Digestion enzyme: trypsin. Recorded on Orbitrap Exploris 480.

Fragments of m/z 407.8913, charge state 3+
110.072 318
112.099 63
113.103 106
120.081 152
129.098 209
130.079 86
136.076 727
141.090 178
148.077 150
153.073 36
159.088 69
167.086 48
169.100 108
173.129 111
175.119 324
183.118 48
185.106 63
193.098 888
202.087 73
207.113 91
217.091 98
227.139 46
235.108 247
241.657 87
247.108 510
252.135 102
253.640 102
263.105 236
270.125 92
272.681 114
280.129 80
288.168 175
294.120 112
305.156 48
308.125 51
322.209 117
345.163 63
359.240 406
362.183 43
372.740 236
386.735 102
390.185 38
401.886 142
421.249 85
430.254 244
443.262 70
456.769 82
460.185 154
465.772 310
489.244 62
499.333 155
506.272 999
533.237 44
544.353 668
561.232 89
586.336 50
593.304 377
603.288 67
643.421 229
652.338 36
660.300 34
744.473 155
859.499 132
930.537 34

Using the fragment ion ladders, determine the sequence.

With a charge of 3+, the precursor at m/z 407.8913 amounts to 1220.652 Da as a neutral molecule.

y ions, from the C-terminus, starting at water plus a proton (19.018):
y1 175.119: +156.101 = R
y3 359.240: +184.121 = possibly A + L/I
y4 544.353: +185.113 = K(+57.02)
y5 643.421: +99.068 = V
y6 744.473: +101.052 = T
y7 859.499: +115.026 = D
y8 930.537: +71.038 = A
The whole peptide (MH+) lies 291.12 above the last y ion, matching possibly Q + Y

Putting the steps together: [291.12 Da]ADTVK(cam)[184.121 Da]R. This is not a full sequence.

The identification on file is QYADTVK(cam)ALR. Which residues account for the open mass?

The gap of 291.12 is QY, calculated 291.122.
The gap of 184.121 is AL, calculated 184.121.
The whole peptide comes to 1220.651 Da, against 1220.652 measured.

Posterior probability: 0.90
Peak annotations:
175.119: y1
359.240: y3
544.353: y4
272.681: y4 2+
643.421: y5
744.473: y6
372.740: y6 2+
859.499: y7
430.254: y7 2+
930.537: y8
465.772: y8 2+
421.249: y7-H2O 2+
456.769: y8-H2O 2+
460.185: b4-H2O
561.232: b5-H2O
660.300: b6-H2O
401.886: prec-H2O 3+
136.076: immonium Y